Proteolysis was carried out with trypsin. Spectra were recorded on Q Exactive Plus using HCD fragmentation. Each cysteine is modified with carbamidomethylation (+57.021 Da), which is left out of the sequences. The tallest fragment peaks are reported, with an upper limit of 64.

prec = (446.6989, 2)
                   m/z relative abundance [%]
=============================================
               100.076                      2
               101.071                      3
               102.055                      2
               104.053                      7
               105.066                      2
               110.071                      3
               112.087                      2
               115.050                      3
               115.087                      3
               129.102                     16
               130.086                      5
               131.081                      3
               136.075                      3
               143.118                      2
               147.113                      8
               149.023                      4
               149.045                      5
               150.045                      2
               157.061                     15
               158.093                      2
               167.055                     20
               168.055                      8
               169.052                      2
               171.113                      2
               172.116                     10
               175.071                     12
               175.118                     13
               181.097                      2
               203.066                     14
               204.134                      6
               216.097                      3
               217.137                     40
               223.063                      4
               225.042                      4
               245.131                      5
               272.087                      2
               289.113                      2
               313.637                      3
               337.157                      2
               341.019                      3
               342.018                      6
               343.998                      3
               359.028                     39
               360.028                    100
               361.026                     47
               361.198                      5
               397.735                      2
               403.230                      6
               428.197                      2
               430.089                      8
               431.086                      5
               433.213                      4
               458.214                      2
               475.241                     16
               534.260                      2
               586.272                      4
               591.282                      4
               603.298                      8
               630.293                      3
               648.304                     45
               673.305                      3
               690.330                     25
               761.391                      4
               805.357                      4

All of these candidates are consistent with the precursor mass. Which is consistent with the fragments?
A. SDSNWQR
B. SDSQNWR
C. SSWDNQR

SDSQNWR, choice B.

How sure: 99%
Assigned peaks: Imm-Q at 101.071, Imm-R-NH3 at 112.087, y1-NH3 at 158.093, a2 at 175.071, y1 at 175.118, b2 at 203.066, b3-H2O at 272.087, y5-NH3++ at 337.157, y2 at 361.198, y3-NH3 at 458.214, y3 at 475.241, y4-NH3 at 586.272, y4 at 603.298, y5-NH3 at 673.305, y5 at 690.330, y6 at 805.357